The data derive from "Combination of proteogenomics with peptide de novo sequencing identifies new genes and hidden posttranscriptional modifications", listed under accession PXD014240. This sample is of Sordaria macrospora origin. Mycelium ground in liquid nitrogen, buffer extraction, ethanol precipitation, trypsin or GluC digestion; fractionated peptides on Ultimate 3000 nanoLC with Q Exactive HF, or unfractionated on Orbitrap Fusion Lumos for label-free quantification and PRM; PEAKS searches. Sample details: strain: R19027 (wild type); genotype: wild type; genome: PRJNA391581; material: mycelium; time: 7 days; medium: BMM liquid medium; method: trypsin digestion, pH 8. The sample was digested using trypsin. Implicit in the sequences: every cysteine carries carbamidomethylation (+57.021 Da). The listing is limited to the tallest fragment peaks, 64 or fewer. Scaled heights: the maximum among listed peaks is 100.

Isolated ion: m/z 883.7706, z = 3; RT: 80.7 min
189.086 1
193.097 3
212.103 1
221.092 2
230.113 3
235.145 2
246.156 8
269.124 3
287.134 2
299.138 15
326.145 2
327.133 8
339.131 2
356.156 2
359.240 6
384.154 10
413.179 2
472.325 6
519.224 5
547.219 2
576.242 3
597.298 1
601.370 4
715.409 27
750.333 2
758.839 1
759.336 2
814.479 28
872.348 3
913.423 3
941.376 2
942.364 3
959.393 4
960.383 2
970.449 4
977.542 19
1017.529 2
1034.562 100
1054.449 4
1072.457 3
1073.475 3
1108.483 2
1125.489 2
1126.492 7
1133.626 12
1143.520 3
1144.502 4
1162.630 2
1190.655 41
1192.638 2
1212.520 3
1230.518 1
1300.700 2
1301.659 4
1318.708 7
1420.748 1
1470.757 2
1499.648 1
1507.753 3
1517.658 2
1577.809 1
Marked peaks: y2 +AR 246.156 | y3 +L 359.240 | y4 +L 472.325 | y5 +E 601.370 | y6 +N 715.409 | y7 +V 814.479 | y8 +Y 977.542 | y9 +G 1034.562 | y10 +V 1133.626 | y11 +G 1190.655 | y12 +Q 1318.708 | y15 +AST 1577.809 | b2 +YY 327.133 | b3 +G 384.154 | b4 +Y 547.219 | b8 872.348 | b9 +S 959.393 | b10 +L 1072.457 | b11 +A 1143.520 | y9-NH3 1017.529 | y12-H2O 1300.700 | b9-H2O 941.376 | b9-NH3 942.364 | b10-H2O 1054.449 | b11-H2O 1125.489 | b11-NH3 1126.492 | b12-H2O 1212.520 | b15-NH3 1499.648 | a2 299.138 | a3 356.156 | a4 519.224 | internal ST 189.086 | internal YG-CO 193.097 | internal GPG 212.103 | internal YG 221.092 | internal TQ 230.113 | internal PGN 269.124 | internal TQG 287.134 | internal GPGN 326.145
Top hit: YYGYGPGNSLASTQGVGYVNELLAR
Estimated confidence: secure
PTMs: none; Elemental formula: C119H177N31O38; Mass error: +1.1 ppm; Backbone bonds with an ion: 18 of 24; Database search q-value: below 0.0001; Organism: Sordaria macrospora; Precursor neutral mass: 2648.290 Da; Residues whose order the peaks leave open: G5-N8, S12-T13, A24-R25